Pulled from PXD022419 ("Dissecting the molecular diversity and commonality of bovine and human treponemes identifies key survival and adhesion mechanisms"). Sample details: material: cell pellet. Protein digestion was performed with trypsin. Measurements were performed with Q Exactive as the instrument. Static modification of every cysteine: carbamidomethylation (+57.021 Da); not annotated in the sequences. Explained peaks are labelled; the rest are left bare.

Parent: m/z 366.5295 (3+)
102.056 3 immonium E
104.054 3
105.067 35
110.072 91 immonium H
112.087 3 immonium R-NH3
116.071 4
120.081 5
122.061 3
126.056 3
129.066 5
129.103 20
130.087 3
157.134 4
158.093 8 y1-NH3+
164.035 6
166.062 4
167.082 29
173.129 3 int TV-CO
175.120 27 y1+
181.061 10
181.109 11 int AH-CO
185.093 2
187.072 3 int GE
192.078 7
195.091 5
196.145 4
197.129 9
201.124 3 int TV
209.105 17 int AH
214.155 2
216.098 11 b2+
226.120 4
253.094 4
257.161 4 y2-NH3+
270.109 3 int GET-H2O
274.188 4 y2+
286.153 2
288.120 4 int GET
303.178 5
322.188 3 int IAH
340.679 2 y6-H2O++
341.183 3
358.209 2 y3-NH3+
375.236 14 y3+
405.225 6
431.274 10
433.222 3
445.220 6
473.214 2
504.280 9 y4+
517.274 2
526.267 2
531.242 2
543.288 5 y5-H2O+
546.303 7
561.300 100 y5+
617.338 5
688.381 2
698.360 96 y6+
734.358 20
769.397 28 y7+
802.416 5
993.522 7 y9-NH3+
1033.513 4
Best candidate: SQIAHGETVR - very high
Elemental formula: C45H76N16O16 | Mass error: +3.8 ppm | Backbone bonds with an ion: 8 of 9 | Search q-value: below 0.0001 | Neutral mass: 1096.567 Da
Likely also present: EMGDKVNAADKQR, 4+, precursor 366.19. Ions: y2+ 303.178, y3+ 431.274, y4+ 546.303, y5+ 617.338, y7+ 802.416